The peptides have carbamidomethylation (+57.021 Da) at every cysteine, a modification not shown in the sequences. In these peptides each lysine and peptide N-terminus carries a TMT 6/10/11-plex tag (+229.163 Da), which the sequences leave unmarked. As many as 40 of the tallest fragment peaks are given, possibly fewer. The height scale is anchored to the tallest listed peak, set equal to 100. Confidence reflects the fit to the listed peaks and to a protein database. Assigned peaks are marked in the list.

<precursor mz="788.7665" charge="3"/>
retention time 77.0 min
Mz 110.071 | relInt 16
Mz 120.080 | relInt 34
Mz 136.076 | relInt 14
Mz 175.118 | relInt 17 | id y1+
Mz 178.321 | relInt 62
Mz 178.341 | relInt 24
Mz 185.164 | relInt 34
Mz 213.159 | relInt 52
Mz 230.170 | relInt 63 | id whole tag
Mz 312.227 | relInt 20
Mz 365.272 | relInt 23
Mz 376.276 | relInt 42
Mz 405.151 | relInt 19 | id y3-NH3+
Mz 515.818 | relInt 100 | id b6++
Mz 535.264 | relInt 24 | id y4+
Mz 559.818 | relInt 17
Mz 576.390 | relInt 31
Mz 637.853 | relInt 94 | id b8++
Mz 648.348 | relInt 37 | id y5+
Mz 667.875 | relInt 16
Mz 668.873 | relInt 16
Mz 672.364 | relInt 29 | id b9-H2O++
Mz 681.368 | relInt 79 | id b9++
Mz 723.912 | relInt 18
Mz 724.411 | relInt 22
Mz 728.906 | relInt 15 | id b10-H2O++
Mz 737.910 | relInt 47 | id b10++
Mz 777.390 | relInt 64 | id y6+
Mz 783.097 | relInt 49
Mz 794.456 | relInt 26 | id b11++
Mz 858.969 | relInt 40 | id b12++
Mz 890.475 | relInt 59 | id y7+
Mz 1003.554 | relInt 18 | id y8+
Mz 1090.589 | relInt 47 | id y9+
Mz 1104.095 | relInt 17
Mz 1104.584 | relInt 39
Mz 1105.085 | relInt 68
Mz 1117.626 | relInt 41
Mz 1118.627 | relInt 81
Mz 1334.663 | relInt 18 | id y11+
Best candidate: KGLGTDEDSLIEIICSR, probability 0.99
PTMs: only the fixed ones
Chemical formula: C95[13C]8H176N24[15N]2O34S
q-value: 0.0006
Residues whose order the peaks leave open: K1-D6, E7-D8, I14-S16

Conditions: Species: Homo sapiens. The sample: material: cultured cells. The proteins underwent trypsin digestion. Note that the data were acquired on Orbitrap Fusion Lumos with HCD fragmentation.